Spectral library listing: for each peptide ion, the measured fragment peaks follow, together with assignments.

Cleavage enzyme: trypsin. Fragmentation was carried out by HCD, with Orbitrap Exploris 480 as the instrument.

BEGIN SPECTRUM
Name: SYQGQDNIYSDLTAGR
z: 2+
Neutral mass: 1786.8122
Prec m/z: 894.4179
M/Z & RelativeIntensity % & label \\
110.070 & 22 &  \\
120.080 & 47 &  \\
129.101 & 62 &  \\
130.085 & 15 &  \\
133.042 & 22 &  \\
136.075 & 63 & imm Y \\
147.111 & 27 &  \\
169.096 & 15 &  \\
175.117 & 49 & y1 \\
183.112 & 12 &  \\
185.127 & 15 &  \\
186.086 & 15 & int(QG) \\
187.070 & 14 &  \\
187.107 & 13 &  \\
199.179 & 27 &  \\
201.122 & 38 & int(DL-CO) \\
213.158 & 14 &  \\
215.137 & 17 & int(LT) \\
223.106 & 79 & a2 \\
226.118 & 12 &  \\
228.132 & 12 & int(NI) \\
229.116 & 37 & int(DL) \\
230.076 & 22 & int(DN) \\
232.074 & 14 &  \\
232.139 & 19 & y2 \\
233.127 & 13 &  \\
249.157 & 13 &  \\
251.100 & 26 & b2 \\
263.137 & 13 &  \\
268.127 & 13 &  \\
272.160 & 13 &  \\
297.117 & 12 &  \\
334.135 & 15 &  \\
343.158 & 23 & int(DNI) \\
345.209 & 15 &  \\
377.142 & 33 &  \\
379.158 & 16 & b3 \\
404.220 & 26 & y4 \\
458.183 & 53 &  \\
505.238 & 18 &  \\
517.304 & 35 & y5 \\
560.230 & 18 &  \\
563.206 & 13 &  \\
606.273 & 18 &  \\
632.334 & 13 & y6 \\
639.268 & 14 &  \\
676.286 & 14 &  \\
719.364 & 46 & y7 \\
760.342 & 22 & y14-H2O++ \\
760.854 & 14 & y14-NH3++ \\
862.911 & 12 &  \\
876.424 & 18 &  \\
882.425 & 100 & y8 \\
884.441 & 14 &  \\
885.396 & 12 & precursor-H2O++ \\
995.512 & 37 & y9 \\
1073.517 & 13 &  \\
1096.522 & 15 &  \\
1109.542 & 39 & y10 \\
1224.570 & 48 & y11 \\
1352.617 & 18 & y12 \\
1409.653 & 68 & y13 \\
1410.639 & 49 &  \\
1520.670 & 13 & y14-NH3 \\
END SPECTRUM
Confidence: high, 99%

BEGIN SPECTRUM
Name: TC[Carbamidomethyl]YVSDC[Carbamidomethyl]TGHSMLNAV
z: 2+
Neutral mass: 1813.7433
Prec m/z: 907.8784
M/Z & RelativeIntensity % & label \\
110.071 & 12 & imm H \\
119.081 & 50 &  \\
129.102 & 13 &  \\
133.042 & 11 & imm C(cam) \\
136.075 & 64 & imm Y \\
145.097 & 5 &  \\
147.112 & 8 &  \\
158.092 & 12 & int(NA-CO) \\
169.097 & 6 &  \\
171.076 & 5 &  \\
171.112 & 4 & y2-H2O \\
175.118 & 6 &  \\
186.087 & 18 & int(NA) \\
189.123 & 9 & y2 \\
227.047 & 13 &  \\
228.133 & 8 & int(LN) \\
234.089 & 18 & a2 \\
235.142 & 11 &  \\
255.107 & 5 &  \\
261.121 & 4 &  \\
262.084 & 100 & b2 \\
273.117 & 7 &  \\
279.133 & 15 &  \\
296.104 & 6 & int(C[Carbamidomethyl]Y-CO) \\
324.100 & 7 & int(C[Carbamidomethyl]Y) \\
334.138 & 42 &  \\
425.146 & 47 & b3 \\
481.208 & 5 &  \\
496.222 & 6 & a4 \\
506.293 & 12 &  \\
524.214 & 9 & b4 \\
630.230 & 5 &  \\
658.221 & 10 &  \\
745.252 & 9 &  \\
844.323 & 4 &  \\
858.285 & 5 &  \\
876.286 & 7 &  \\
975.363 & 4 &  \\
989.370 & 11 &  \\
990.385 & 6 &  \\
1007.399 & 4 &  \\
1010.458 & 8 &  \\
1081.492 & 5 &  \\
1088.433 & 8 &  \\
1089.461 & 8 & y10 \\
1090.479 & 4 &  \\
1103.416 & 15 &  \\
1104.396 & 7 &  \\
1138.426 & 4 &  \\
1170.640 & 5 &  \\
1174.453 & 17 &  \\
1202.489 & 7 &  \\
1204.501 & 8 & y11 \\
1251.507 & 6 &  \\
1268.476 & 5 & b11 \\
1273.523 & 9 & y12-H2O \\
1274.520 & 13 & y12-NH3 \\
1291.532 & 27 & y12 \\
1365.554 & 7 &  \\
1373.591 & 4 & y13-NH3 \\
1390.613 & 10 & y13 \\
1399.506 & 6 & b12 \\
1512.589 & 5 & b13 \\
1553.657 & 7 & y14 \\
END SPECTRUM
Confidence: high, 99%

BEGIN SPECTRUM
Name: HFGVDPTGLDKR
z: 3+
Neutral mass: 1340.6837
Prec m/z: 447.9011
M/Z & RelativeIntensity % & label \\
110.071 & 70 & imm H \\
120.080 & 100 & imm F \\
127.086 & 9 &  \\
129.102 & 93 &  \\
130.049 & 7 &  \\
130.086 & 19 &  \\
133.042 & 8 &  \\
136.075 & 71 &  \\
141.065 & 7 &  \\
141.102 & 12 &  \\
143.117 & 18 &  \\
147.112 & 38 &  \\
157.133 & 9 &  \\
159.076 & 7 &  \\
159.092 & 7 &  \\
169.097 & 11 &  \\
171.112 & 20 &  \\
171.148 & 20 &  \\
173.127 & 19 &  \\
175.118 & 34 & y1 \\
183.113 & 7 &  \\
183.148 & 9 &  \\
185.164 & 9 &  \\
186.123 & 34 &  \\
187.143 & 7 &  \\
197.127 & 10 &  \\
199.107 & 7 &  \\
201.123 & 23 &  \\
203.119 & 8 &  \\
204.135 & 7 &  \\
205.096 & 7 &  \\
207.111 & 10 &  \\
214.117 & 8 &  \\
215.139 & 7 &  \\
217.157 & 7 &  \\
226.118 & 7 &  \\
227.101 & 8 &  \\
231.115 & 11 &  \\
244.128 & 10 &  \\
249.123 & 47 &  \\
257.139 & 18 & a2 \\
285.133 & 24 & b2 \\
301.125 & 7 &  \\
303.212 & 46 & y2 \\
316.185 & 7 &  \\
359.025 & 7 &  \\
361.025 & 28 &  \\
387.249 & 9 &  \\
393.724 & 11 & y7++ \\
418.241 & 8 & y3 \\
430.201 & 7 &  \\
441.222 & 11 & b4 \\
446.261 & 7 &  \\
510.254 & 7 &  \\
534.764 & 7 &  \\
554.282 & 13 &  \\
556.247 & 50 & b5 \\
588.345 & 34 & y5 \\
591.287 & 7 &  \\
680.359 & 18 &  \\
689.391 & 23 & y6 \\
694.347 & 8 &  \\
695.362 & 10 &  \\
786.441 & 14 & y7 \\
END SPECTRUM
Confidence: high, 99%